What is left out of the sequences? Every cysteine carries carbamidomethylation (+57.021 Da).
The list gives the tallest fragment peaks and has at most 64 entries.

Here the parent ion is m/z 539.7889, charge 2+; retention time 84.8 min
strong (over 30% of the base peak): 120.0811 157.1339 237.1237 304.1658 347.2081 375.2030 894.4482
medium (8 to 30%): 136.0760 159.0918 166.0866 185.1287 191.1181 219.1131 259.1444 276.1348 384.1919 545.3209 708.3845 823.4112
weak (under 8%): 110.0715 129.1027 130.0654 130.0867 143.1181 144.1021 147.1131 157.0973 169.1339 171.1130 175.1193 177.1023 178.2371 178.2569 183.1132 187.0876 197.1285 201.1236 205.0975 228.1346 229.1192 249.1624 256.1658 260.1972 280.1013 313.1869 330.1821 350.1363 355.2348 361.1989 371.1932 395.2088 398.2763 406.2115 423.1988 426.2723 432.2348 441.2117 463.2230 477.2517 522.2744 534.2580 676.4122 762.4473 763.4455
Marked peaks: 136.0760 Y immonium, 157.1339 a2+, 159.0918 W immonium, 175.1193 y1+, 185.1287 b2+, 256.1658 b3+, 350.1363 int. ADY, 361.1989 y2+, 371.1932 b4+, 432.2348 y3+, 463.2230 int. IADY, 534.2580 b5+, 545.3209 y4+, 708.3845 y5+, 823.4112 y6+, 894.4482 y7+
Putative peptide: AIADYLAWR (almost certain, 99%)
PTMs: none
Theoretical neutral mass: 1077.5607 Da
Precursor mass error: +2.3 ppm
Matched intensity: 30%
Backbone bonds with an ion: 7 of 8
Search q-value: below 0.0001

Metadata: The sample is from Moorella thermoacetica ATCC 39073. Sample details: strain: ATCC 39073. Protease used: trypsin. Spectra were acquired by HCD fragmentation; the instrument was Orbitrap Fusion Lumos.